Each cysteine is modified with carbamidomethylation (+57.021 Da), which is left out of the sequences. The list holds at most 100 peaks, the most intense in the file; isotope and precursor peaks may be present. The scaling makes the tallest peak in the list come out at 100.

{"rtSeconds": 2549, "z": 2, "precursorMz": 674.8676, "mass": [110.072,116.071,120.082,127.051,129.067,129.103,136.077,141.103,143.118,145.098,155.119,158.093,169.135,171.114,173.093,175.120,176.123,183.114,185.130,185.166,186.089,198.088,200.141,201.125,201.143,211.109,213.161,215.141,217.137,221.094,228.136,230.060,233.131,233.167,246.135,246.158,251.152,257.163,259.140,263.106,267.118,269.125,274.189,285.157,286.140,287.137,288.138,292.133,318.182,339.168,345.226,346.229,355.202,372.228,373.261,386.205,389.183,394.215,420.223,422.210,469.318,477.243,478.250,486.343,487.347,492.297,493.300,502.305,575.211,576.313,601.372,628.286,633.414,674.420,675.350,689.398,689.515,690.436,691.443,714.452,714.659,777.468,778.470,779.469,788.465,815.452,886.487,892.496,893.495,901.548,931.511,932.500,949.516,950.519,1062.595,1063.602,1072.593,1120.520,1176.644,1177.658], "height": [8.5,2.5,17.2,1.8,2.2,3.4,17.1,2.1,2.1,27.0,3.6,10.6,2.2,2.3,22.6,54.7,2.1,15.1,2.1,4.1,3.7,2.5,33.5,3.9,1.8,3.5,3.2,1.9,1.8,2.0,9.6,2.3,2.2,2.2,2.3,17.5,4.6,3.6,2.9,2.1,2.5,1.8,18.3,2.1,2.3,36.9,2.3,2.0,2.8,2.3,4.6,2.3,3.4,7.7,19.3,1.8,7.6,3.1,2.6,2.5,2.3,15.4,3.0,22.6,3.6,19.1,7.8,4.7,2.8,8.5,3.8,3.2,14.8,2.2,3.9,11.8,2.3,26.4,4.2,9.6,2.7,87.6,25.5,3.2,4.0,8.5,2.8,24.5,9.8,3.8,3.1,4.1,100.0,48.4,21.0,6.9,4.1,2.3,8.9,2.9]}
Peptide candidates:
  TANLGDSGFLVVR, 99%
PTMs: none; Chemical formula: C59H97N17O19; Calculated mass: 1347.7147 Da; Precursor mass error: +4.4 ppm; Intensity explained: 72%; Protein match: Protein phosphatase PTC7 homolog (PPTC7, Q8NI37); Position in protein: 153-165; Taxon: Homo sapiens; Observed mass: 1347.721 Da; Stretches of unproven order: T1-A2
Interpreted peaks: 120.082 -> imm F, 143.118 -> internal LG-CO, 145.098 -> a2, 158.093 -> y1-NH3, 171.114 -> internal LG, 173.093 -> b2, 175.120 -> y1, 176.123 -> y1 isotope, 185.166 -> internal LV-CO, 186.089 -> internal AN, 200.141 -> internal NL-CO, 201.143 -> internal NL-CO isotope, 213.161 -> internal LV, 228.136 -> internal NL, 257.163 -> y2-NH3, 259.140 -> a3, 269.125 -> b3-H2O, 274.189 -> y2, 285.157 -> internal NLG, 286.140 -> internal LGD, 287.137 -> b3, 288.138 -> b3 isotope, 292.133 -> internal SGF, 318.182 -> internal GFL, 373.261 -> y3, 469.318 -> y4-NH3, 486.343 -> y4, 487.347 -> y4 isotope, 633.414 -> y5, 690.436 -> y6, 691.443 -> y6 isotope, 777.468 -> y7, 778.470 -> y7 isotope, 779.469 -> y7 2nd isotope, 892.496 -> y8, 893.495 -> y8 isotope, 931.511 -> y9-H2O, 932.500 -> y9-NH3, 949.516 -> y9, 950.519 -> y9 isotope, 1062.595 -> y10, 1063.602 -> y10 isotope, 1176.644 -> y11

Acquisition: The origin of the sample is Homo sapiens. Peptide fragmentation: HCD.